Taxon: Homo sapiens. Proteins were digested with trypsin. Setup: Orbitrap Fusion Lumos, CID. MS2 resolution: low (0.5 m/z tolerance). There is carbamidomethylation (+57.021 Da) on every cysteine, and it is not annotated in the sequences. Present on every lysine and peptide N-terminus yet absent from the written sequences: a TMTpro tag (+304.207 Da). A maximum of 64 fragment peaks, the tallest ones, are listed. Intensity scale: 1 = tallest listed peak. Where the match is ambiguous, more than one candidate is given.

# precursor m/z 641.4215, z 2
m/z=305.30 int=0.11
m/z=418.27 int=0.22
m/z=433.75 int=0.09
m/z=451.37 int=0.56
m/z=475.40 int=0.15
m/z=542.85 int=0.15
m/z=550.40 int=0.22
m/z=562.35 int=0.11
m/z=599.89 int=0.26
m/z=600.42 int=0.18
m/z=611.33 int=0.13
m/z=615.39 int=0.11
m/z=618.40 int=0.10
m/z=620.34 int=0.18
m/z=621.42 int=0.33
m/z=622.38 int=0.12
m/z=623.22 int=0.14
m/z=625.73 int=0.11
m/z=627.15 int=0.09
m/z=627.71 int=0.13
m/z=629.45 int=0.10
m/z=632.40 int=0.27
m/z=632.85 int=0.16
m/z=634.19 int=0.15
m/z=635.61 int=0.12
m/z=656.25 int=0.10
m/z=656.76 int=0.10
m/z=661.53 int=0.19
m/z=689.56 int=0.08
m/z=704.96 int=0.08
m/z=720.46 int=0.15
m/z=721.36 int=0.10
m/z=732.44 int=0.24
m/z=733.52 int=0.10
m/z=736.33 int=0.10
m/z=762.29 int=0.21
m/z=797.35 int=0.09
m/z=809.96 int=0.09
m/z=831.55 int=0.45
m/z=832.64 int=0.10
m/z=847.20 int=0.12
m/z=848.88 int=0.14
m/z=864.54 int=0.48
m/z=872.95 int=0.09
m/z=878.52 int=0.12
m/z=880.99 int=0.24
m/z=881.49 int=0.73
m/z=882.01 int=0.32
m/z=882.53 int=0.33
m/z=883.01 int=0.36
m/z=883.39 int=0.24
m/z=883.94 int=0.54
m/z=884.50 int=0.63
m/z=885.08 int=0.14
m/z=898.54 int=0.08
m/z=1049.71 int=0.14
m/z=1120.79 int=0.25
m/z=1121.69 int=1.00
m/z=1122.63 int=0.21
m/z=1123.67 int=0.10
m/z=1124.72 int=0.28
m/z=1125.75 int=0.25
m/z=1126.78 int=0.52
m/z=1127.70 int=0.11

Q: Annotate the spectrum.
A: y1 at 451.37, y6 at 864.54, b6 at 831.55, y3 at 621.42, prec-H2O 2+ at 632.40, b5 at 732.44, b1 at 418.27, y2 at 550.40, b4 at 661.53, y4 at 720.46, b2 at 475.40, y3 iso1 at 622.38, b3 at 562.35, b5 iso1 at 733.52, b6 iso1 at 832.64

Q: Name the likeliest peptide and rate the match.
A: LGSVAVK - 99%

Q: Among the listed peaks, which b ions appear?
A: b1, b2, b3, b4, b5 and b6.

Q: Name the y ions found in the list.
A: y1, y2, y3, y4 and y6.

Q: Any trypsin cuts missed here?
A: No.

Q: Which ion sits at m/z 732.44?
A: m/z 732.44 is due to b5, that is, the first 5 residues (LGSVA), charge 1+.